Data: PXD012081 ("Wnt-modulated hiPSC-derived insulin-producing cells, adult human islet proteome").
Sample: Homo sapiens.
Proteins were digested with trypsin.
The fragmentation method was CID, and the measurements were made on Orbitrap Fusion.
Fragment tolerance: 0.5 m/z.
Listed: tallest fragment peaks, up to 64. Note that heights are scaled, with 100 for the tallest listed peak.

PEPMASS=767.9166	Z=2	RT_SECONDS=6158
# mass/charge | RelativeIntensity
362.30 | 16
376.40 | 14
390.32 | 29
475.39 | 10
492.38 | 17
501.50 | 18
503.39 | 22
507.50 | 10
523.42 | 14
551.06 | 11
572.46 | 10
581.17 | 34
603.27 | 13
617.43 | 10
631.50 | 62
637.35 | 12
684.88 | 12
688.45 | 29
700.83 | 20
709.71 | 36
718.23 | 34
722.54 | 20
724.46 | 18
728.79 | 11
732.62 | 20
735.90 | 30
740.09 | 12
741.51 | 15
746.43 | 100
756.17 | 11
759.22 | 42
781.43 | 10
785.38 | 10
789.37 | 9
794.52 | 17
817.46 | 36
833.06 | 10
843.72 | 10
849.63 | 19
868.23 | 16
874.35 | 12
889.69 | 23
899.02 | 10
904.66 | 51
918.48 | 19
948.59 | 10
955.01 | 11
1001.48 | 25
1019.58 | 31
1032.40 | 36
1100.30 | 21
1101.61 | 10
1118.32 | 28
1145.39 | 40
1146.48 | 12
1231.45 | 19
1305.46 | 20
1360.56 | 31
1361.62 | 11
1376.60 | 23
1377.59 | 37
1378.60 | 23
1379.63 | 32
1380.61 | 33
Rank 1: (tmt)-C(cam)LQWTTVIER
Confidence: 99%
Monoisotopic mass: 1533.8176 Da | Bonds covered: 7 of 9 | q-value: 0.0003 | Order taken from the database: V7-E9
Ions assigned: y5 617.43; y6 718.23; y7 904.66; y8 1032.40; y9 1145.39; b1 390.32; b2 503.39; b3 631.50; b4 817.46; b5 918.48; b6 1019.58; b9 1360.56; b6-H2O 1001.48; b7-NH3 1101.61; a1 362.30; a2 475.39; a3 603.27; a4 789.37; precursor-H2O++ 759.22; y9 isotope 1146.48; b9 isotope 1361.62